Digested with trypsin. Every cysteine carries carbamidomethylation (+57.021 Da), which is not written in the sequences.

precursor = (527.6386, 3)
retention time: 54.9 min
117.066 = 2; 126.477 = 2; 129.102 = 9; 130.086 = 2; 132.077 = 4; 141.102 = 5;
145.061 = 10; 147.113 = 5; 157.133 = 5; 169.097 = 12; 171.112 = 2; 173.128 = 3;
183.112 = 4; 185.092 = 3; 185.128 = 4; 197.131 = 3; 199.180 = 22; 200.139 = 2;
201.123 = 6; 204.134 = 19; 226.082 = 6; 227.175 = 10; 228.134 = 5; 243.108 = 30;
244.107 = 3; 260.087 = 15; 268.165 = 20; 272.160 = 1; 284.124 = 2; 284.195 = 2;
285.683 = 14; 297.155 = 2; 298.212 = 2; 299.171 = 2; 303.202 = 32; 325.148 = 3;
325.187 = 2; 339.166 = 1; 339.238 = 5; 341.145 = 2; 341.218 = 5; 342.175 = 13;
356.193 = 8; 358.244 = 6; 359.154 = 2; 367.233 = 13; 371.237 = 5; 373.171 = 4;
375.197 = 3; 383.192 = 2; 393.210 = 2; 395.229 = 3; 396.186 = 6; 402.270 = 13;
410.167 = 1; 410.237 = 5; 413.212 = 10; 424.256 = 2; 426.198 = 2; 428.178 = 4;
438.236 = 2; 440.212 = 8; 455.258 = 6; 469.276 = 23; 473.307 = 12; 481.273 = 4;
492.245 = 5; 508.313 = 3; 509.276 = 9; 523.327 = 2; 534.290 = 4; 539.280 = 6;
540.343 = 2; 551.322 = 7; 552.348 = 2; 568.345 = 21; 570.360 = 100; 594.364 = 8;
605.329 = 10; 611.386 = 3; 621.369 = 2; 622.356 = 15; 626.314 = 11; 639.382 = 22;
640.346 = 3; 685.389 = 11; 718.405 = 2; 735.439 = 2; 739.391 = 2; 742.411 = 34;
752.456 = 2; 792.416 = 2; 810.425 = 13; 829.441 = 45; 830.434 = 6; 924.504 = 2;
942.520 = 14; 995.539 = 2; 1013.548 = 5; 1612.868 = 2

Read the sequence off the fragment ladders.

Charge 3+ and m/z 527.6386 put the neutral mass of the precursor at 1579.894 Da.

Series: y; read from: C-terminus; start: water plus a proton (19.018):
y1 147.113: +128.095 = K
y2 204.134: +57.021 = G
y3 303.202: +99.068 = V
y4 402.270: +99.068 = V
y5 473.307: +71.037 = A
y6 570.360: +97.053 = P
y7 685.389: +115.029 = D
y8 742.411: +57.022 = G
y9 829.441: +87.030 = S
y10 942.520: +113.079 = L/I
Last y -> MH+ (whole peptide): 638.38 = a gap (residues unknown)

b series read N-terminus first; origin at a proton (1.007):
b2 227.175: +226.168 = a mass that would fit L/I + L/I
b3 341.218: +114.043 = N
b4 469.276: +128.058 = Q
b5 568.345: +99.069 = V
b6 639.382: +71.037 = A

Result: [226.168]NQVALSGDPAVVGK, incomplete where a mass is shown. Mass does not tell L from I, so L stands for either.

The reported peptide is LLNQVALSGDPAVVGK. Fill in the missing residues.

- LL: calculated 226.168, observed 226.168
Its calculated mass is 1579.893 Da, and the precursor gives 1579.894.

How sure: very high
Fragment ions: 570.360 y6; 829.441 y9; 742.411 y8; 303.202 y3; 243.108 internal-NQ; 469.276 b4; 199.180 a2; 639.382 b6; 568.345 b5; 268.165 internal-PAV; 204.134 y2; 260.087 internal-SGD; 622.356 b6-NH3; 942.520 y10; 285.683 y6^2; 367.233 internal-PAVV; 402.270 y4; 342.175 internal-NQV; 169.097 internal-PA; 473.307 y5; 685.389 y7; 227.175 b2; 413.212 internal-NQVA; 145.061 internal-SG; 129.102 y1-H2O; 356.193 internal-LNQ; 551.322 b5-NH3; 455.258 internal-LNQV; 201.123 internal-LS; 147.113 y1; 228.134 internal-LN; 141.102 internal-PA-CO; 157.133 internal-AL-CO; 341.218 b3; 373.171 internal-LSGD; 185.128 internal-AL; 183.112 internal-LS-H2O; 173.128 internal-LS-CO; 611.386 a6; 424.256 internal-PAVVG; 735.439 b7-NH3; 284.195 internal-VAL; 284.124 internal-DPA; 299.171 internal-QVA; 200.139 internal-LN-CO; 341.145 internal-GDPA; 117.066 internal-SG-CO; 621.369 b6-H2O; 383.192 internal-DPAV; 130.086 y1-NH3; 171.112 internal-VA; 272.160 internal-ALS